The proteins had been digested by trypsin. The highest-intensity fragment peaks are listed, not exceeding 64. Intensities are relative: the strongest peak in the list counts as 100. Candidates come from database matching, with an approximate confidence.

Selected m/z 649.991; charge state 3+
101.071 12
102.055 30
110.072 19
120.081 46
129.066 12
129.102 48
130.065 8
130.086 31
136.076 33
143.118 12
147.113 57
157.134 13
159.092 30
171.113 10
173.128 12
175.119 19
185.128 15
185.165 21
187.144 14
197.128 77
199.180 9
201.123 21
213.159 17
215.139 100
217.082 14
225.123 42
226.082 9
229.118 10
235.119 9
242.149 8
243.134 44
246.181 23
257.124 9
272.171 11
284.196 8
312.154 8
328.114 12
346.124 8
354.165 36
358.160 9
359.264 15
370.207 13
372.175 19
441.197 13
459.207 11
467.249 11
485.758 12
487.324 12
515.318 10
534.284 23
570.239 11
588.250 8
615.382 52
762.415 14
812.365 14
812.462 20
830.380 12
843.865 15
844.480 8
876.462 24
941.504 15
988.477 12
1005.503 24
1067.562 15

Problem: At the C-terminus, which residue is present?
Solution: Lysine (K).

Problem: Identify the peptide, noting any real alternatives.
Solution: EIELEDTLENM[Oxidation]GAQLVK [confident]

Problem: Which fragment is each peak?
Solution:
a2	215.14
y1	147.11
y6	615.38
y1-H2O	129.10
b2	243.13
b2-H2O	225.12
b3-H2O	354.17
y1-NH3	130.09
a1	102.06
y9	1005.50
y8	876.46
y2	246.18
internal LV-CO	185.17
y8-CH4SO	812.46
b3	372.18
internal LV	213.16
y3	359.26
y9-CH4SO	941.50
y7	762.42
internal DT	217.08
b7-H2O	812.37
internal GAQL	370.21
y9-NH3	988.48
Imm-Q	101.07
internal GA	129.07
b7	830.38
y4	487.32
internal EDT-H2O	328.11
internal LEDT	459.21
b4-H2O	467.25
internal GAQ	257.12
internal LED	358.16
internal EDT	346.12
internal QL	242.15

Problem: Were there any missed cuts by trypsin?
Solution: None were missed.

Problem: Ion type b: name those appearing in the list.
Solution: b2, b3 and b7.